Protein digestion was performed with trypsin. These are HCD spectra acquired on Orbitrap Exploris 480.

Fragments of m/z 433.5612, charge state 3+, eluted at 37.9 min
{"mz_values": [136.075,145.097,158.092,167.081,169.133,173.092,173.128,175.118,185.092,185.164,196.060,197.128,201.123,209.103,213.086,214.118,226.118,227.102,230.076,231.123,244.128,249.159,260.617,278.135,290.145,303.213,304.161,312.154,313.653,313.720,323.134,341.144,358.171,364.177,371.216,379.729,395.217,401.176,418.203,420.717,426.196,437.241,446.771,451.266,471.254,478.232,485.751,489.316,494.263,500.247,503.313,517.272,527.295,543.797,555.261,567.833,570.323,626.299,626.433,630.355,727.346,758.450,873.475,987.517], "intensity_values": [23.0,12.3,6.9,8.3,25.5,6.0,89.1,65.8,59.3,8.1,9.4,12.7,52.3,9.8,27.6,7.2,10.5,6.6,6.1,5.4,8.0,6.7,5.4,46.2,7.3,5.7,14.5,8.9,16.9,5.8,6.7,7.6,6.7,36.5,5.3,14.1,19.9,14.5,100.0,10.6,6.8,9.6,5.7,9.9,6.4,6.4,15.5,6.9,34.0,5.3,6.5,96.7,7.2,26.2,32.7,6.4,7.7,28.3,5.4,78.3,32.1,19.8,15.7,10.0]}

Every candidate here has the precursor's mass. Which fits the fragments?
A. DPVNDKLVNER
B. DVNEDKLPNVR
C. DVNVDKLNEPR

Answer A: DPVNDKLVNER. In terms of matched b and y ions, the counts are 15 for A, 1 for B and 1 for C.

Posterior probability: 0.99
Peak annotations:
y1 +R 175.12
y2 +E 304.16
y3 +N 418.20
y4 +V 517.27
y5 +L 630.36
y6 +K 758.45
y6++ 379.73
y7 +D 873.48
y7++ 437.24
y8 +N 987.52
y8++ 494.26
y9++ +V 543.80
y10+++ +P 395.22
b2 +DP 213.09
b3 +V 312.15
b4 +N 426.20
y1-NH3 158.09
y3-NH3 401.18
y4-NH3 500.25
y6-NH3++ 371.22
y8-NH3++ 485.75
a2 185.09
internal PV-CO 169.13
internal PV 197.13
internal VN 214.12
internal ND 230.08
internal DK 244.13
internal NDK 358.17
internal NDKL 471.25